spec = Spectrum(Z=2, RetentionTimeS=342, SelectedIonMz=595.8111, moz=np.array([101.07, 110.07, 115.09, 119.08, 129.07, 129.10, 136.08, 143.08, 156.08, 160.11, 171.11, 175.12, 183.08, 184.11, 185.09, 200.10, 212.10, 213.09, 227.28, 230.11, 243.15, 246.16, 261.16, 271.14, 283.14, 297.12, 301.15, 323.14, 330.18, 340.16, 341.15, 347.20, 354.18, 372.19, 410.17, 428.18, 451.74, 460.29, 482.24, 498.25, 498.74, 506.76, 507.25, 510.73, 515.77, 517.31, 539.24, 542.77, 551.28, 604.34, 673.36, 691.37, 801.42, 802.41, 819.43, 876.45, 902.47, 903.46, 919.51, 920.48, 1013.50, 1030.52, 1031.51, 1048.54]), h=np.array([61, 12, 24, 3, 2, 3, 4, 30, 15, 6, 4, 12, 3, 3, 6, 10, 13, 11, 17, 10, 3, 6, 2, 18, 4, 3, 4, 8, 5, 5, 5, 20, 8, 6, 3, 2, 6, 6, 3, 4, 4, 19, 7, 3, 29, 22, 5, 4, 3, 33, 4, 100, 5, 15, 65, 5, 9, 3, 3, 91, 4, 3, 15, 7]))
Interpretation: AAQTQSSGLTAR (99%)
Modifications: none | Formula: C47H83N17O19 | Mass error: +2.1 ppm | Explained intensity: 79% | Observed mass: 1189.608 Da | Order taken from the database: none
Peak identities: 101.07 Q immonium, 115.09 a2+, 143.08 b2+, 171.11 int GL, 175.12 y1+, 200.10 int AQ, 212.10 int QT-H2O, 230.11 int QT, 243.15 a3+, 246.16 y2+, 271.14 b3+, 283.14 int AQT-H2O, 301.15 int AQT, 330.18 y3-NH3+, 347.20 y3+, 354.18 b4-H2O+, 372.19 b4+, 451.74 y9-H2O++, 460.29 y4+, 482.24 b5-H2O+, 515.77 y10-H2O++, 517.31 y5+, 551.28 y11-H2O++, 604.34 y6+, 673.36 y7-H2O+, 691.37 y7+, 801.42 y8-H2O+, 802.41 y8-NH3+, 819.43 y8+, 902.47 y9-H2O+, 903.46 y9-NH3+, 920.48 y9+, 1031.51 y10-NH3+, 1048.54 y10+

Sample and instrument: The proteins underwent trypsin digestion. The data were collected using HCD fragmentation.